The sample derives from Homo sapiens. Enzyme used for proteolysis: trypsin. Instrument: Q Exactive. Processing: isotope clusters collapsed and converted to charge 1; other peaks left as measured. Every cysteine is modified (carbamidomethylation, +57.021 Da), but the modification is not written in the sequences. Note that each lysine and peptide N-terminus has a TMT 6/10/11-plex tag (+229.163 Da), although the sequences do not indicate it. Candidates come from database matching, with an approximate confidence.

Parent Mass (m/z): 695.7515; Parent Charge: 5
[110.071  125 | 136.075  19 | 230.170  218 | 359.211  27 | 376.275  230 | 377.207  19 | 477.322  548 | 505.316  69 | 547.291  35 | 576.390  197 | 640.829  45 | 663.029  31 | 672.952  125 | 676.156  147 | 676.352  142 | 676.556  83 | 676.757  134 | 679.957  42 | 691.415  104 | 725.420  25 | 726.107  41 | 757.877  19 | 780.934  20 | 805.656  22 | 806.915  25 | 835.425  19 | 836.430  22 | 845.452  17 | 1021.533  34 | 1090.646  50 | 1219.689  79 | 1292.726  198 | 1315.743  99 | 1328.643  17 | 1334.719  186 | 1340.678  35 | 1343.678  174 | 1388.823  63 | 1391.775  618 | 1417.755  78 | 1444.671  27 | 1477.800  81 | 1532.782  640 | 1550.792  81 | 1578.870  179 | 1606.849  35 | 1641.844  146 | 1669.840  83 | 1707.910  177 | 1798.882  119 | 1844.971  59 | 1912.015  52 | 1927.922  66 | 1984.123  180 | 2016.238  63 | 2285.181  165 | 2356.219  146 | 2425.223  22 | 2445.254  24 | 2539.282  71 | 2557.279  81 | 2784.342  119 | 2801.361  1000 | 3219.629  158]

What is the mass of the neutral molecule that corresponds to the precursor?
The neutral mass is 3473.721 Da, from (m/z − 1.00728) × 5.

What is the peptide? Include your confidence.
  ETSVSKEDT[+79.9663]DHEEKASNEDVTK (confidence 99%)

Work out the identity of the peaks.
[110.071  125 immonium H | 136.075  19 ? | 230.170  218 whole tag | 359.211  27 b1 | 376.275  230 y1 | 377.207  19 ? | 477.322  548 y2 | 505.316  69 ? | 547.291  35 b3 | 576.390  197 y3 | 640.829  45 ? | 663.029  31 ? | 672.952  125 ? | 676.156  147 parent-H3PO4^5 | 676.352  142 parent-H3PO4^5 iso1 | 676.556  83 parent-H3PO4^5 iso2 | 676.757  134 parent-H3PO4^5 iso3 | 679.957  42 ? | 691.415  104 y4 | 725.420  25 y9++ | 726.107  41 ? | 757.877  19 ? | 780.934  20 y10-H2O++ | 805.656  22 ? | 806.915  25 ? | 835.425  19 b11-H3PO4++ | 836.430  22 ? | 845.452  17 y11-H2O++ | 1021.533  34 y7 | 1090.646  50 b6 | 1219.689  79 b7 | 1292.726  198 ? | 1315.743  99 ? | 1328.643  17 ? | 1334.719  186 b8 | 1340.678  35 ? | 1343.678  174 b18-H3PO4++ | 1388.823  63 ? | 1391.775  618 ? | 1417.755  78 b9-H3PO4 | 1444.671  27 ? | 1477.800  81 ? | 1532.782  640 b10-H3PO4 | 1550.792  81 ? | 1578.870  179 y10 | 1606.849  35 ? | 1641.844  146 ? | 1669.840  83 b11-H3PO4 | 1707.910  177 y11 | 1798.882  119 b12-H3PO4 | 1844.971  59 y12 | 1912.015  52 ? | 1927.922  66 b13-H3PO4 | 1984.123  180 ? | 2016.238  63 ? | 2285.181  165 b14-H3PO4 | 2356.219  146 b15-H3PO4 | 2425.223  22 ? | 2445.254  24 ? | 2539.282  71 ? | 2557.279  81 b17-H3PO4 | 2784.342  119 ? | 2801.361  1000 b19-H3PO4 | 3219.629  158 ?]

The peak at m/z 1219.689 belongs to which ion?
The m/z 1219.689 peak is b7, meaning the first 7 residues (ETSVSKE), charge 1+.

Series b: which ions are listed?
b1, b3, b6, b7 and b8.

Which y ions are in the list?
y1, y2, y3, y4, y7, y9, y10, y11 and y12.